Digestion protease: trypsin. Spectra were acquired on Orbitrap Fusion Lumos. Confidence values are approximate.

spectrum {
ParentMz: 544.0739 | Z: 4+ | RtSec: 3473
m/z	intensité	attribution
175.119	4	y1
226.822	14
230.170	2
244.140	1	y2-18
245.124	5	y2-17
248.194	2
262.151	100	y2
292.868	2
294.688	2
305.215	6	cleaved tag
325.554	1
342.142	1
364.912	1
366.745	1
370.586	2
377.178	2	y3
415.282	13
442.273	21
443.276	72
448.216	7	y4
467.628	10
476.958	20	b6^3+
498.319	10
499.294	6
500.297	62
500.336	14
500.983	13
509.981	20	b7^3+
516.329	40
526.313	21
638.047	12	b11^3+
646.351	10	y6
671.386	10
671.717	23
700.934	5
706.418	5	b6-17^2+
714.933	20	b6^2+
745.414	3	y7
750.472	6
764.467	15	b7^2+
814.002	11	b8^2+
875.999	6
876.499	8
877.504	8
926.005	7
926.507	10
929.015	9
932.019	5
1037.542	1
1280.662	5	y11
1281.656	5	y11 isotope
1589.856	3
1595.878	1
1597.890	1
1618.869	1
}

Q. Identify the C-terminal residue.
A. Arginine, i.e. R.

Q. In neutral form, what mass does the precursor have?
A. Multiplying (m/z − 1.00728) by 4 gives a neutral mass of 2172.266 Da.

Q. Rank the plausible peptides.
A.
1. (tmtpro)-K(tmtpro)RPFYQVVVADSR	very high

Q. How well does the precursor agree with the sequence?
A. The calculated m/z is 544.0739, so the error is 0.0 ppm.

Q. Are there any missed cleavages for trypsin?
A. The peptide has 1, after K1.